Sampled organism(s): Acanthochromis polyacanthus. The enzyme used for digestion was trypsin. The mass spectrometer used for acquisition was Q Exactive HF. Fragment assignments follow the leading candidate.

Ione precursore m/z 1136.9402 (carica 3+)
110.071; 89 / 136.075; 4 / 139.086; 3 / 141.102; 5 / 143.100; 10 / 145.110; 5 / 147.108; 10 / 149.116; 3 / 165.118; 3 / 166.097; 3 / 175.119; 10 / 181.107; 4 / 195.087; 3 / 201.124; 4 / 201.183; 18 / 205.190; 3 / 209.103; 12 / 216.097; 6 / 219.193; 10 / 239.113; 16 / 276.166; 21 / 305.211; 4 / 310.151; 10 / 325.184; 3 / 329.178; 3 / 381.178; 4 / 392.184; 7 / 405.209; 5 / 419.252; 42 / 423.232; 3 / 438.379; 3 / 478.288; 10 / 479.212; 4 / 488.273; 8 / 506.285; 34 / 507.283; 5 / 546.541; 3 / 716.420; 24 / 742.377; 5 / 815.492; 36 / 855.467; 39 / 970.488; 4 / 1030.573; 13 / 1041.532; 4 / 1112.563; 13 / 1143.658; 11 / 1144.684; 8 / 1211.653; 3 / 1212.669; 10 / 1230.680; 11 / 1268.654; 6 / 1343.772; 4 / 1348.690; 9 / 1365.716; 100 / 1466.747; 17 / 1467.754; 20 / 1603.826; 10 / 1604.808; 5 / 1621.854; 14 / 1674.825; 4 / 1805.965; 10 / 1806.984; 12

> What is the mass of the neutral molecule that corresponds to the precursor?
Subtract 1.00728 from the m/z and multiply the result by 3: 3407.799 Da.

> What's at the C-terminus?
That is arginine (R).

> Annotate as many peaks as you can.
y1 at 175.119, y2 at 276.166, y3 at 405.209, y6 at 742.377, y7 at 855.467, y8 at 970.488, y9 at 1041.532, y10 at 1112.563, y11 at 1211.653, y12 at 1268.654, y13 at 1365.716, y14 at 1466.747, y15 at 1603.826, y16 at 1674.825, b1 at 419.252, b2 at 506.285, b4 at 716.420, b5 at 815.492, b7 at 1030.573, b8 at 1143.658, b9 at 1230.680, b10 at 1343.772, b12 at 1621.854, b14 at 1805.965, y13-NH3 at 1348.690, b2-H2O at 488.273, b9-H2O at 1212.669, b12-NH3 at 1604.808, a2 at 478.288, internal AH-CO at 181.107, internal LS at 201.124, internal AH at 209.103, internal SQ at 216.097, internal HT at 239.113, internal AHT at 310.151, internal PGVA at 325.184, internal SQL at 329.178, internal IAHT at 423.232, internal SLYD at 479.212, imm. H at 110.071, imm. Y at 136.075, whole tag at 305.211, y14 iso1 at 1467.754

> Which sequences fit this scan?
[iTRAQ8plex]-NSPLVSQLSLYDIAHTPGVAADLSHIETR
Confidence: almost certain, 99%

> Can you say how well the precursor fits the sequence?
theoretical_mz=1136.9403; error=-0.1 ppm.

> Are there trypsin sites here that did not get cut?
Count: 0.

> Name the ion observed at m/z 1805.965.
m/z 1805.965: b14, the first 14 residues (NSPLVSQLSLYDIA), charge 1+.

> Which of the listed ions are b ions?
b1, b2, b4, b5, b7, b8, b9, b10, b12 and b14.